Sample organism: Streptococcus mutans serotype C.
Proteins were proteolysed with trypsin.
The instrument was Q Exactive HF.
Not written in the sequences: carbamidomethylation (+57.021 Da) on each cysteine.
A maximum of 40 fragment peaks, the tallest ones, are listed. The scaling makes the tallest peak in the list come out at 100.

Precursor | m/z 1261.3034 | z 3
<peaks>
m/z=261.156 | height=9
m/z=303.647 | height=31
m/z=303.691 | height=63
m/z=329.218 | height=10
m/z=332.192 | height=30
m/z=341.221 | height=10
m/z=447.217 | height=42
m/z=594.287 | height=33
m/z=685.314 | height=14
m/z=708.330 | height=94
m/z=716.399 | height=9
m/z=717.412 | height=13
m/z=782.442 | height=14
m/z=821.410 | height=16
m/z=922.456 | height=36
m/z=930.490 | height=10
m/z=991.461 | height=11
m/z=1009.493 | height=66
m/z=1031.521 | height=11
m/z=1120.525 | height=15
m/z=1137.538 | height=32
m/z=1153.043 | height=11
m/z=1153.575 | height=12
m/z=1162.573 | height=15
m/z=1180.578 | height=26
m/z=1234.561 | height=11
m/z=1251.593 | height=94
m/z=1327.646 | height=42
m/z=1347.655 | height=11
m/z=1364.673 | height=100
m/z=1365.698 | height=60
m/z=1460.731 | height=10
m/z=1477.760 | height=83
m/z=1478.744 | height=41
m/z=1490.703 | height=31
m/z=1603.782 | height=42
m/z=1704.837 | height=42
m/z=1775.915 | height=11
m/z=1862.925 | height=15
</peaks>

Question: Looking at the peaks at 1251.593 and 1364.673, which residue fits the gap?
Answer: Delta = 113.080; match: leucine or isoleucine (L/I) (residue mass 113.084).

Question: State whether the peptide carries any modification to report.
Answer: Negative.

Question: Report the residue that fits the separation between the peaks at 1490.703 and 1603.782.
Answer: The difference is 113.079, which corresponds to leucine or isoleucine (L/I), residue mass 113.084.

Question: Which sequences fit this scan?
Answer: {"SKLTSSITSGSMFYLTNTSANIILNQSTLNFDANK": "99%"}

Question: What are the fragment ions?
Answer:
261.16: y2
329.22: b3
332.19: y3
447.22: y4
594.29: y5
708.33: y6
717.41: b7
821.41: y7
922.46: y8
991.46: y9-H2O
1009.49: y9
1031.52: b11-H2O
1120.53: y10-NH3
1137.54: y10
1162.57: b12-H2O
1180.58: b12
1234.56: y11-NH3
1251.59: y11
1327.65: b13
1347.66: y12-NH3
1364.67: y12
1460.73: y13-NH3
1477.76: y13
1490.70: b14
1603.78: b15
1704.84: b16
1775.92: y16
1862.93: y17

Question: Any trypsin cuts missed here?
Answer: 1 left uncut: after K2.